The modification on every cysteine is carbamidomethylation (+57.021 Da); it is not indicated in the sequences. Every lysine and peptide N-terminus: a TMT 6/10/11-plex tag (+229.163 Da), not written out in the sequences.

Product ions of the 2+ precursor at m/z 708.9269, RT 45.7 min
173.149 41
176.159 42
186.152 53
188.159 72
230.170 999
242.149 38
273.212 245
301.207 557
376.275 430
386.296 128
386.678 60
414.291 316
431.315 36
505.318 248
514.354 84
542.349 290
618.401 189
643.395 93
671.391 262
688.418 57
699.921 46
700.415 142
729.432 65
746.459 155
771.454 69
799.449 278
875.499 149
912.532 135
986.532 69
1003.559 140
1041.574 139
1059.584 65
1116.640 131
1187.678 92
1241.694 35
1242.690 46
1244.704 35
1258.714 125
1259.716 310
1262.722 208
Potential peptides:
- ALQEQLEK, 99%
PTMs: only the fixed ones; Calculated monoisotopic mass: 1415.8390 Da; Error: +0.2 ppm; Bond coverage: 7 of 7; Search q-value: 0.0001; From protein: Pinin (Pnn, O35691); Location: 7-14; Neutral mass: 1415.839 Da; Residues the ladder does not order: none
Ions assigned: 376.275 [y1]; 505.318 [y2]; 618.401 [y3]; 746.459 [y4]; 875.499 [y5]; 1003.559 [y6]; 1116.640 [y7]; 301.207 [b1]; 414.291 [b2]; 542.349 [b3]; 671.391 [b4]; 799.449 [b5]; 912.532 [b6]; 1041.574 [b7]; 729.432 [y4-NH3]; 986.532 [y6-NH3]; 273.212 [a1]; 386.296 [a2]; 514.354 [a3]; 643.395 [a4]; 771.454 [a5]; 699.921 [prec-H2O 2+]; 700.415 [prec-NH3 2+]; 242.149 [internal-LQ]; 230.170 [cleaved tag]

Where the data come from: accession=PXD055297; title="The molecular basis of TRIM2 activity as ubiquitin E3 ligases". The study's record names Homo sapiens and Mus musculus. Conditions of this sample: method: TMT isobaric labelling, high pH reversed-phase fractionation, nanoLC-MS/MS DDA; fraction: fraction 11. Proteins were proteolysed with trypsin. Note that fragmentation was by HCD.